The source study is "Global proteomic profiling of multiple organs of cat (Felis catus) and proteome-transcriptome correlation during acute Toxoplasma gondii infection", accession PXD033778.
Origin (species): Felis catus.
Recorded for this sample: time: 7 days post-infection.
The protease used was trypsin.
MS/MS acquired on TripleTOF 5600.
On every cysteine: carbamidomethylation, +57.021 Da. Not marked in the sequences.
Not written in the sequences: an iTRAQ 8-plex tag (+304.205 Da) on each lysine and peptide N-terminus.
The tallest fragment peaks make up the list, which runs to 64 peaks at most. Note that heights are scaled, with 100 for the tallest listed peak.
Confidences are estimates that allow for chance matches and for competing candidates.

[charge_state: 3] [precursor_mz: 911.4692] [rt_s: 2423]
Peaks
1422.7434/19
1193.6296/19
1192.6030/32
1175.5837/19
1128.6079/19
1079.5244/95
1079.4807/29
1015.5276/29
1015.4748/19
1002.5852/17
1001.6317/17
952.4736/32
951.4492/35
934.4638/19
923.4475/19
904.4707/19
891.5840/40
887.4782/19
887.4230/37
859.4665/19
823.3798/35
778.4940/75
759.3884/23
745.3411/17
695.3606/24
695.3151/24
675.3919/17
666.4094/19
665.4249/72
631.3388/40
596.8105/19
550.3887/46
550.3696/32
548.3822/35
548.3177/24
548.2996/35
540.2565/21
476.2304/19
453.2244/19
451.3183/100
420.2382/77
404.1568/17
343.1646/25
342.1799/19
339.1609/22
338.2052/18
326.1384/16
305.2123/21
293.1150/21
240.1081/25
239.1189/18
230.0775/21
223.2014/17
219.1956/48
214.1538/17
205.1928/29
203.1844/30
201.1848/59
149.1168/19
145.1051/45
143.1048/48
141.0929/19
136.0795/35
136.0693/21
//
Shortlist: {"DQM(ox)QQQLNDYEQLLDVK": 0.99}
Molecular formula: C103[13C]14H190N30[15N]2O40S
Error: -3.3 ppm
Backbone bonds with an ion: 11 of 16
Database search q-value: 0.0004
Organism: Felis catus
Precursor neutral mass: 2731.386 Da
Matched peaks:
mz,ion
451.3183,y1
550.3887,y2
665.4249,y3
778.4940,y4
891.5840,y5
420.2382,b1
548.2996,b2
823.3798,b4
951.4492,b5
1079.5244,b6
1192.6030,b7
1001.6317,y6-H2O
631.3388,b3-CH4SO
1175.5837,b7-NH3
343.1646,LND internal
305.2123,tag ion